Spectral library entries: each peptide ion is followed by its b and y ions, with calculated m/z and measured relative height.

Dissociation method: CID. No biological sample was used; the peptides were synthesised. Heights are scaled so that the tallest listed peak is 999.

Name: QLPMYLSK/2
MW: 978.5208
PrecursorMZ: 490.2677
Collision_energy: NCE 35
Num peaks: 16
147.113 40 y1
234.145 70 y2
242.150 300 b2
321.170 10 y5(2+)
339.203 10 b3
347.229 70 y3
369.696 40 y6(2+)
426.238 40 y7(2+)
470.243 999 b4
510.292 20 y4
633.307 80 b5
641.333 50 y5
738.385 709 y6
746.391 90 b6
833.423 50 b7
851.470 20 y7

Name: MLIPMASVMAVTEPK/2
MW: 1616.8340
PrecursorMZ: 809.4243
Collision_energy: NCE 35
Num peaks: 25
244.166 20 y2
245.132 70 b2
358.216 150 b3
373.208 30 y3
474.256 40 y4
573.324 30 y5
586.309 10 b5
630.820 859 y12(2+)
644.361 50 y6
657.346 60 b6
687.362 200 y13(2+)
744.378 20 b7
775.402 90 y7
843.447 30 b8
874.470 30 y8
961.502 80 y9
974.487 30 b9
1032.539 50 y10
1045.524 20 b10
1144.593 30 b11
1163.580 20 y11
1245.640 60 b12
1260.633 999 y12
1373.717 40 y13
1374.683 30 b13

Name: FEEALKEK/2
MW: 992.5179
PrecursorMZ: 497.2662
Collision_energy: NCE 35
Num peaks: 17
147.113 10 y1
259.171 30 y4(2+)
276.155 60 y2
277.118 400 b2
359.211 40 y6(2+)
359.692 20 b6(2+)
404.250 110 y3
406.161 100 b3
424.213 100 b7(2+)
477.198 80 b4
517.334 140 y4
588.372 320 y5
590.282 50 b5
717.414 999 y6
718.377 340 b6
846.457 120 y7
847.420 140 b7